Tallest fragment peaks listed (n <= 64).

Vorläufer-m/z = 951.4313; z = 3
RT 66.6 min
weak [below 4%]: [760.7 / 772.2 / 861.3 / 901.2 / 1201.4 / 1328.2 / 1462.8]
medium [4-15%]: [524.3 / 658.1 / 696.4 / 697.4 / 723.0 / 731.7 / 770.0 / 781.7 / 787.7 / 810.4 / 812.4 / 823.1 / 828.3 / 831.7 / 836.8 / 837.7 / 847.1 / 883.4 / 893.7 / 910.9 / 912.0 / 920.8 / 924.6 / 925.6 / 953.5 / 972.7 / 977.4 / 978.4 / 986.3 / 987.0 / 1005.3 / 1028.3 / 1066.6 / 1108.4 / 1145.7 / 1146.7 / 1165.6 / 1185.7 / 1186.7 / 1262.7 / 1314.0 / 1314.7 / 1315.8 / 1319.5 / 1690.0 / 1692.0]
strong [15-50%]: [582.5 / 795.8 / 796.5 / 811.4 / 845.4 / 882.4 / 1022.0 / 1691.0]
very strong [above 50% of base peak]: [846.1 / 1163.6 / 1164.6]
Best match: ARPYSGYENFEFEVPLAAN(+0.98)GDAYDR
ID confidence: 90%
Other contenders: nothing close
Bonds covered: 11 of 24 | Residues the ladder does not order: A1-E8, N9-F10, F12-E13, G20-D21, A22-R25
Peaks accounted for:
524.3: y4
582.5: y11 2+
658.1: b11 2+
696.4: y6
697.4: y6 isotope
770.0: y14 2+
795.8: b13 2+
811.4: y7
812.4: y7 isotope
836.8: b14-H2O 2+ or b14-NH3 2+
845.4: b14 2+
882.4: y8
883.4: y8 isotope
924.6: b8
953.5: y9
986.3: b17 2+
1066.6: y10
1145.7: y11-H2O
1163.6: y11
1164.6: y11 isotope
1185.7: b10
1262.7: y12
1314.7: b11
1315.8: b11 isotope
1690.0: b14

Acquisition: The proteins underwent trypsin digestion. Expect fragment mass errors of up to 0.5 m/z.